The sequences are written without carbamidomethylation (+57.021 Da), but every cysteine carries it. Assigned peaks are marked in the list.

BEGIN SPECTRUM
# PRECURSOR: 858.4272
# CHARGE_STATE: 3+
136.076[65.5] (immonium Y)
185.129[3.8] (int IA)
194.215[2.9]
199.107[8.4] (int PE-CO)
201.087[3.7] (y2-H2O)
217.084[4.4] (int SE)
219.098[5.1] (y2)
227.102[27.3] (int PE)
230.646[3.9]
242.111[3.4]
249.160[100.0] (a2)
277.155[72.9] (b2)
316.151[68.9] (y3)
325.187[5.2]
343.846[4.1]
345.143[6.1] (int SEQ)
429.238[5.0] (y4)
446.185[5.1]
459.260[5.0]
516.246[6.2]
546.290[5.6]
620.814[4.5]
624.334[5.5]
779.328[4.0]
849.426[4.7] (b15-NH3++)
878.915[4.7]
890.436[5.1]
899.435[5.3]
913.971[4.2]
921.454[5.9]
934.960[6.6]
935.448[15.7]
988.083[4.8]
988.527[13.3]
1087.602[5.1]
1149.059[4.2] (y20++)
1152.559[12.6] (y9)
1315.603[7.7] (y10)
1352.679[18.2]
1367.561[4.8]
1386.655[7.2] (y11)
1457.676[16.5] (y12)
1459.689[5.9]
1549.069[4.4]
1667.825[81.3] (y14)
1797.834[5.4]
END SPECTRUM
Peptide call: YLIATSEQPIAAYHRDEWLPEA (0.90)
Modified residues: none; Chemical formula: C118H173N29O36; Matched intensity: 75%; Bonds covered: 9 of 21; Termini: one end was not made by the enzyme

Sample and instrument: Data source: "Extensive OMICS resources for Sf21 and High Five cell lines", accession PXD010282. Species listed for the study: Spodoptera frugiperda and Trichoplusia ni. Sample conditions: strain: High Five; material: cells; extract: tryptic peptides, high pH reversed-phase prefractionated; method: MaxQuant Andromeda peak list, HCD FTMS. Cleaved with trypsin. These are deconvoluted peaks, so an ion of higher charge, the precursor included, can appear at its 1+ m/z.